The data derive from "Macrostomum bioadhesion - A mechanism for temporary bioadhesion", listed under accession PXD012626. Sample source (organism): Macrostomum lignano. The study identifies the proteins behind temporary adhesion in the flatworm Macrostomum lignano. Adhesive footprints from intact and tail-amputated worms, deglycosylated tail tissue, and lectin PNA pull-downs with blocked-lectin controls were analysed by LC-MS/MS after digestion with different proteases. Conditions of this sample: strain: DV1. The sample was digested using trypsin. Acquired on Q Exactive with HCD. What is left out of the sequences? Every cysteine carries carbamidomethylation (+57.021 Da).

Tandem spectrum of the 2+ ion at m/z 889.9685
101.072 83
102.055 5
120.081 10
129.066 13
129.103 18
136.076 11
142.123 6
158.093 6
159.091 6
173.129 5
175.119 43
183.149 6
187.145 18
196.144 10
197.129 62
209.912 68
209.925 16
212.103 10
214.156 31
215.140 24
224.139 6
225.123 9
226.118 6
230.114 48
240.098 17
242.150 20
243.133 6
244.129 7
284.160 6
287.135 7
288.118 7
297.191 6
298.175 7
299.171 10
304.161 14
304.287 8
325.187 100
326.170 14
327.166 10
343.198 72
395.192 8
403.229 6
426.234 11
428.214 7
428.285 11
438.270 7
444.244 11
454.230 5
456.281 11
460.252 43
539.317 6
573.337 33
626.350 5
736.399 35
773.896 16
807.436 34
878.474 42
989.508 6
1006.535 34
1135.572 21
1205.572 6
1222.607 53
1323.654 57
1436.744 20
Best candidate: LTQLTSEQAAYLGVER
Assignment confidence: secure
Mods: none
Matched intensity: 78%
Order not fixed by the main ion series: L1-T2
Peaks accounted for: 175.119 [y1], 304.161 [y2], 403.229 [y3], 460.252 [y4], 573.337 [y5], 736.399 [y6], 807.436 [y7], 878.474 [y8], 1006.535 [y9], 1135.572 [y10], 1222.607 [y11], 1323.654 [y12], 1436.744 [y13], 215.140 [b2], 343.198 [b3], 456.281 [b4], 158.093 [y1-NH3], 287.135 [y2-NH3], 989.508 [y9-NH3], 1205.572 [y11-NH3], 773.896 [y14-H2O(2+)], 197.129 [b2-H2O], 325.187 [b3-H2O], 326.170 [b3-NH3], 438.270 [b4-H2O], 539.317 [b5-H2O], 626.350 [b6-H2O], 187.145 [a2], 428.285 [a4], 212.103 [int(TQ-H2O)], 214.156 [int(QL-CO)], 230.114 [int(TQ)], 242.150 [int(QL)], 444.244 [int(TQLT)], 101.072 [Imm-Q], 102.055 [Imm-E], 136.076 [Imm-Y]